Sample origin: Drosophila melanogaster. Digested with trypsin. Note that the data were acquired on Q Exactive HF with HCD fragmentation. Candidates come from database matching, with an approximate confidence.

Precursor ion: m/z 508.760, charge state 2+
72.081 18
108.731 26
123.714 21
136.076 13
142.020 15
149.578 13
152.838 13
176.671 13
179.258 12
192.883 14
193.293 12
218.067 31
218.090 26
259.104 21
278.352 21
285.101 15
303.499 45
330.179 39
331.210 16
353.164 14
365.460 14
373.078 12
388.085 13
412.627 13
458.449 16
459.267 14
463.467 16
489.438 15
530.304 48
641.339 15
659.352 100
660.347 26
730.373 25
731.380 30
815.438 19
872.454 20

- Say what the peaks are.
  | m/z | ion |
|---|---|
| 331.210 | y3 |
| 459.267 | y4 |
| 530.304 | y5 |
| 659.352 | y6 |
| 330.179 | y6++ |
| 815.438 | y8 |
| 872.454 | y9 |
| 259.104 | b4 |
| 641.339 | y6-H2O |
| 72.081 | imm(V) |

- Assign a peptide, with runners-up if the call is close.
  SGGGVEAQGVR (prob. 0.99)

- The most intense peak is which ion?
  m/z 659.352 is due to y6, that is, the last 6 residues (EAQGVR), charge 1+.

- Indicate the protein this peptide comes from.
  Zinc finger protein ZPR1 (Zpr1, Q9W379), residues 302 to 312.

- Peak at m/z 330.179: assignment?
  The m/z 330.179 peak is y6++, meaning the last 6 residues (EAQGVR), charge 2+.